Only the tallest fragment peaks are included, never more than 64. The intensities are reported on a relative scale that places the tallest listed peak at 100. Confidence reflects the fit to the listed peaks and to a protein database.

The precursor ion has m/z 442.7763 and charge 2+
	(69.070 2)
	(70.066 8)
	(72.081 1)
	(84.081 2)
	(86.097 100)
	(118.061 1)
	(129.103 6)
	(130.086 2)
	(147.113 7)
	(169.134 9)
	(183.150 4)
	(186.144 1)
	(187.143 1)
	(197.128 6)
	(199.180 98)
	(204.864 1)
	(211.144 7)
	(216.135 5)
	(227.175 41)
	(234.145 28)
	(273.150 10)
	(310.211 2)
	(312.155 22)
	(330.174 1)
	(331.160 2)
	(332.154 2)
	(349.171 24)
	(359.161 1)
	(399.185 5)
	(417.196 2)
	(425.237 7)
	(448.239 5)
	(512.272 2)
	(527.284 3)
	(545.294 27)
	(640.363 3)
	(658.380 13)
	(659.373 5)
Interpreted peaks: 70.066 is immonium P | 72.081 is immonium V | 84.081 is immonium K-NH3 | 86.097 is immonium L/I | 129.103 is y1-H2O | 130.086 is y1-NH3 | 147.113 is y1 | 169.134 is internal PV-CO | 183.150 is internal LP-CO | 197.128 is internal PV | 199.180 is a2 | 211.144 is internal LP | 216.135 is y2-H2O | 227.175 is b2 | 234.145 is y2 | 273.150 is y5(2+) | 310.211 is internal LPV | 312.155 is internal PVD | 331.160 is y3-H2O | 349.171 is y3 | 399.185 is internal PVDS | 425.237 is internal LPVD | 448.239 is y4 | 527.284 is y5-H2O | 545.294 is y5 | 640.363 is y6-H2O | 658.380 is y6
Hits:
- LILPVDSK (very strong, 99%)
PTMs: none; Mass error: +0.2 ppm; Matched intensity: 96%; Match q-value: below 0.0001; Neutral mass: 883.538 Da

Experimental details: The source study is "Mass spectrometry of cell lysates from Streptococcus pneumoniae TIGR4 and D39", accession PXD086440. Species listed for the study: Streptococcus pneumoniae TIGR4 and Streptococcus pneumoniae D39. Filtered lysates separated on Superdex 75 SEC; fractions 4-5 concentrated (10 kDa cutoff), run on 12% SDS-PAGE, Coomassie-stained bands excised and trypsin-digested; LC-MS/MS on Q Exactive HF. Proteins were digested with trypsin. Instrument | Q Exactive HF.